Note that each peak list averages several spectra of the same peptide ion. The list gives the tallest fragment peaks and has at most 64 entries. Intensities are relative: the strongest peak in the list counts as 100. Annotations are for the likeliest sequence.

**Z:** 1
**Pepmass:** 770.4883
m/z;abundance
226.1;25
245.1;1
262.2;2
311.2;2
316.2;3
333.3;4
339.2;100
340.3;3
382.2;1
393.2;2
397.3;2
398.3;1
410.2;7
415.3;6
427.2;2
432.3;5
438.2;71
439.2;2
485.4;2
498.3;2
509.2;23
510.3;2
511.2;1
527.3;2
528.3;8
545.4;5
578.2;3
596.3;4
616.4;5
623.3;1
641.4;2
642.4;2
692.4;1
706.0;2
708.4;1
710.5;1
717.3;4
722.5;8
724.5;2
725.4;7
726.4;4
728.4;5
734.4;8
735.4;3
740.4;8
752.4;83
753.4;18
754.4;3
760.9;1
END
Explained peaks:
226.1	b2
339.2	b3
438.2	b4
509.2	b5
528.3	y5-NH3
752.4	precursor-H2O
439.2	b4 M+1
510.3	b5 M+1
Assignment: KPLVASR (confidence 0.99)
Formula: C34H63N11O9; Bond coverage: 4 of 6; Order not shown by the fragments: K1-P2, S6-R7

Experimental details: The specimen is from Rattus norvegicus. Fragmented by CID. Fragments were measured at unit resolution, so match them within 0.5 m/z.